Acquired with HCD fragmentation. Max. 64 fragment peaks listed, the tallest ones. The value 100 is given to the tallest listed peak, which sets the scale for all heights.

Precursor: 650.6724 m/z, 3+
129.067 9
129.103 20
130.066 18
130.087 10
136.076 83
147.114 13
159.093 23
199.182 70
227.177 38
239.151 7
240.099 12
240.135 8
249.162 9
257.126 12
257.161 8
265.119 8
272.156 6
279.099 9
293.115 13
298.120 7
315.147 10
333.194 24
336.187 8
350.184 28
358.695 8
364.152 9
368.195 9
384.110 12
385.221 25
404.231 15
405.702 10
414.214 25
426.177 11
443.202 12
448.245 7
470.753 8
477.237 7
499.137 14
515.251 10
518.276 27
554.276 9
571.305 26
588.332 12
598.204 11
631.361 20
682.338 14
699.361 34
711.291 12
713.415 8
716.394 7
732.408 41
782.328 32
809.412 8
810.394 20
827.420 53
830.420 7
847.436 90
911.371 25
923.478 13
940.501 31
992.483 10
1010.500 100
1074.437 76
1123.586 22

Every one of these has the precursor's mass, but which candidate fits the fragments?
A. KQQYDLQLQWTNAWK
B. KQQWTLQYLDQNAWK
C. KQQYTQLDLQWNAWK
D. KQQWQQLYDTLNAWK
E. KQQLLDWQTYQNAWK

D, KQQWQQLYDTLNAWK. A count of matched b and y ions gives 8 for A, 9 for B, 8 for C, 19 for D and 9 for E.

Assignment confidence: very strong
Peak identities: 129.103 (y1-H2O+); 130.087 (y1-NH3+); 136.076 (imm. Y); 147.114 (y1+); 159.093 (imm. W); 239.151 (b2-H2O+); 240.135 (b2-NH3+); 257.126 (QQ internal); 257.161 (b2+); 279.099 (YD internal); 315.147 (QW internal); 333.194 (y2+); 350.184 (b5++); 368.195 (b3-NH3+); 385.221 (b3+); 404.231 (y3+); 405.702 (b6-NH3++); 414.214 (b6++); 470.753 (b7++); 518.276 (y4+); 554.276 (b4-NH3+); 571.305 (b4+); 631.361 (y5+); 682.338 (b5-NH3+); 699.361 (b5+); 732.408 (y6+); 809.412 (b13++); 810.394 (b6-NH3+); 827.420 (b6+); 847.436 (y7+); 923.478 (b7-NH3+); 940.501 (b7+); 992.483 (y8-H2O+); 1010.500 (y8+); 1123.586 (y9+)